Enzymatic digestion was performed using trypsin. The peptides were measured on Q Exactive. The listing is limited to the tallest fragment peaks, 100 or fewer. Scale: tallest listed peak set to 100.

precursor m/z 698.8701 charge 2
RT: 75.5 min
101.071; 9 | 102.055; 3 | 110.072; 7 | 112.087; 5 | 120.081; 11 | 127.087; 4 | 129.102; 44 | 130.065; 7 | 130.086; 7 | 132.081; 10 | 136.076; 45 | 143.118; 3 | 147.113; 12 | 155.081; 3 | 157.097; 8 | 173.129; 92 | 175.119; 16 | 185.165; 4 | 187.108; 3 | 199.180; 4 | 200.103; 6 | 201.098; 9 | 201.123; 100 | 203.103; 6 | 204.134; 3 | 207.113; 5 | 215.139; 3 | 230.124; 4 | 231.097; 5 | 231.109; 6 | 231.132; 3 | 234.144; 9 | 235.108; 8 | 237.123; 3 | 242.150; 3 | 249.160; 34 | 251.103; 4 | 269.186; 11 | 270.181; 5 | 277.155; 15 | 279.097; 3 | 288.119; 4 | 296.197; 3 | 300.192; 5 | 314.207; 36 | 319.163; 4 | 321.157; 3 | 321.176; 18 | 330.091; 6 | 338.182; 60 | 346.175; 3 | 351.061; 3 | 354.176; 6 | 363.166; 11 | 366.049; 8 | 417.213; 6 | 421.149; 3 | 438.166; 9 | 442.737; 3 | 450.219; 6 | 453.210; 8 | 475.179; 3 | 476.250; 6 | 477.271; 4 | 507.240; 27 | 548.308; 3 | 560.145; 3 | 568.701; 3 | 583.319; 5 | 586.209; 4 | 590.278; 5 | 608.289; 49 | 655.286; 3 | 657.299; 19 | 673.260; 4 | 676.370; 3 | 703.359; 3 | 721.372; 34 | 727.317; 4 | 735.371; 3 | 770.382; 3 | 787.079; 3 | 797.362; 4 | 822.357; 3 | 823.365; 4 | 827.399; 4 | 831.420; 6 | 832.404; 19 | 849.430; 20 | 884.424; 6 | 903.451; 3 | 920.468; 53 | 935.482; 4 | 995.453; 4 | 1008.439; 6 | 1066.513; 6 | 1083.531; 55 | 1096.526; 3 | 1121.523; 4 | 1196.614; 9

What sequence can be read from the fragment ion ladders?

The precursor ion (m/z 698.8701, charge 2+) has a neutral mass of 1395.726 Da.

y series, read from the C-terminus, beginning at water plus a proton (19.018):
y1 147.113: +128.095 = K
y2 234.144: +87.031 = S
y3 321.176: +87.032 = S
y4 450.219: +129.043 = E
y5 507.240: +57.021 = G
y6 608.289: +101.049 = T
y7 721.372: +113.083 = L/I
y8 849.430: +128.058 = Q
y9 920.468: +71.038 = A
y10 1083.531: +163.063 = Y
y11 1196.614: +113.083 = L/I
How far from the last y ion to MH+? 200.12 = possibly L/I + S, or T + V (order not shown)

Reading the b ions from the N-terminus, with a proton (1.007) as the start:
b2 201.123: +200.116 = possibly L/I + S, or T + V (order not shown)
b3 314.207: +113.084 = L/I
b4 477.271: +163.064 = Y
b5 548.308: +71.037 = A
b6 676.370: +128.062 = Q

Putting the steps together: <200.116>LYAQLTGESSK. This is not a full sequence. Each L may be isoleucine.

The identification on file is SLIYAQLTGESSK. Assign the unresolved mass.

- SL: calculated 200.116, observed 200.116
Its calculated mass is 1395.725 Da, and the precursor gives 1395.726.

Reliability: secure
Annotated peaks:
147.113: y1
234.144: y2
321.176: y3
450.219: y4
507.240: y5
608.289: y6
721.372: y7
849.430: y8
920.468: y9
1083.531: y10
1196.614: y11
201.123: b2
314.207: b3
477.271: b4
548.308: b5
676.370: b6
129.102: y1-H2O
130.086: y1-NH3
590.278: y6-H2O
703.359: y7-H2O
831.420: y8-H2O
832.404: y8-NH3
1066.513: y10-NH3
296.197: b3-H2O
173.129: a2
200.103: int. AQ
207.113: int. YA-CO
215.139: int. LT
235.108: int. YA
242.150: int. QL
249.160: int. IY-CO
277.155: int. IY
288.119: int. TGE
363.166: int. YAQ
476.250: int. IYAQ
101.071: Imm-Q
102.055: Imm-E
136.076: Imm-Y